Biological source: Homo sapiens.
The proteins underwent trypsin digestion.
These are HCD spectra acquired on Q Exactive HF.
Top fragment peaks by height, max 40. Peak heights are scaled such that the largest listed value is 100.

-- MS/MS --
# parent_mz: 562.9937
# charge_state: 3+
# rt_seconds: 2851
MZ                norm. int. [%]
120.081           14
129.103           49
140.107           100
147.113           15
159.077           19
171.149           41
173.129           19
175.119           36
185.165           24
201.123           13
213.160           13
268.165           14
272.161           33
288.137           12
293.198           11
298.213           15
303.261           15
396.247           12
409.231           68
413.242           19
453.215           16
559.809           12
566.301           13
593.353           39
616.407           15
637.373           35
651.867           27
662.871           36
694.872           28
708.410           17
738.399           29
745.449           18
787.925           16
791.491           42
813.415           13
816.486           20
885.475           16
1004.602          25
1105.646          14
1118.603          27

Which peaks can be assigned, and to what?
y1-H2O+ = 129.103; b3+ = 272.161; y11+ = 1118.603; y12++ = 651.867; y7+ = 816.486; b2+ = 159.077; y6+ = 745.449; y13++ = 708.410; y1+ = 147.113; y5+ = 616.407; y11++ = 559.809

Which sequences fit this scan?
TGLIK(prop)GSGTAEVELKK
Estimated confidence: 90%
Competing matches: nothing close

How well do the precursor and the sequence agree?
A theoretical m/z of 562.9927 puts the error at +1.7 ppm.

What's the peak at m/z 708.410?
m/z 708.410 is assigned as y13++, that is, the last 13 residues (IKGSGTAEVELKK), charge 2+.

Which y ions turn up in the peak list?
y1, y5, y6, y7, y11, y12 and y13.

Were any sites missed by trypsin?
Missed sites: 1, after K15.